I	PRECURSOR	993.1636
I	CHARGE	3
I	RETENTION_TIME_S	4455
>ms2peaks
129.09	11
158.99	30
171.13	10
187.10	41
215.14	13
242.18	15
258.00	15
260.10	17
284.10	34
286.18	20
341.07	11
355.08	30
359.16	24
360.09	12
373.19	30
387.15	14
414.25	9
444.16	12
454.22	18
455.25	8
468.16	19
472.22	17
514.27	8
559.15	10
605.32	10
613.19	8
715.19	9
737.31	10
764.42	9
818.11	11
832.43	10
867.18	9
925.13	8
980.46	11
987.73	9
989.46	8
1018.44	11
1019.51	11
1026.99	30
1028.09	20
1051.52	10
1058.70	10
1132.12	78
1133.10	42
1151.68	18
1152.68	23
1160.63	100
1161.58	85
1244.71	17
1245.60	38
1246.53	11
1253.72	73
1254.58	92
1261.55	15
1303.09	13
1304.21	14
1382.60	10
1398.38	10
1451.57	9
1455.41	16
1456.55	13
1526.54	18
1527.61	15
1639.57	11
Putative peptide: ITSAVWGPLGENIIAGHENGELNHYSAK
Match confidence: 99%
Also possible: none
PTMs: none
Elemental formula: C132H201N37O42
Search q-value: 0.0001
Species: Xenopus laevis
Neutral mass: 2976.469 Da
Residues the ladder does not order: I1-T2, S3-A4, P8-L9, G10-N12, E18-N19, G20-E21, L22-N23, Y25-K28
Fragment matches:
* 129.09 = y1-H2O
* 158.99 = imm(W)
* 187.10 = a2
* 215.14 = b2
* 284.10 = b3-H2O
* 355.08 = b4-H2O
* 373.19 = b4
* 444.16 = a5
* 454.22 = b5-H2O
* 468.16 = y4
* 472.22 = b5
* 605.32 = y5
* 613.19 = b12 2+
* 715.19 = b7
* 832.43 = y7
* 980.46 = b19 2+
* 989.46 = y18-H2O 2+
* 1018.44 = y9
* 1026.99 = y19 2+
* 1132.12 = y21 2+
* 1151.68 = y22-H2O 2+
* 1160.63 = y22 2+
* 1253.72 = y23 2+
* 1261.55 = y11
* 1303.09 = y24 2+
* 1382.60 = y26 2+
* 1398.38 = y12
* 1451.57 = b14
* 1455.41 = y13
* 1456.55 = y13 iso1
* 1526.54 = y14
* 1527.61 = y14 iso1
* 1639.57 = y15

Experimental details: This sample is of Xenopus laevis origin. Sample conditions: material: egg extract; extract: biotinylated H3.3 N-terminal tail peptide pull-down, streptavidin beads. The protease here was trypsin. The instrument in this experiment was Orbitrap Fusion; ions were fragmented by HCD. Fragments were measured at unit resolution, so match them within 0.5 m/z.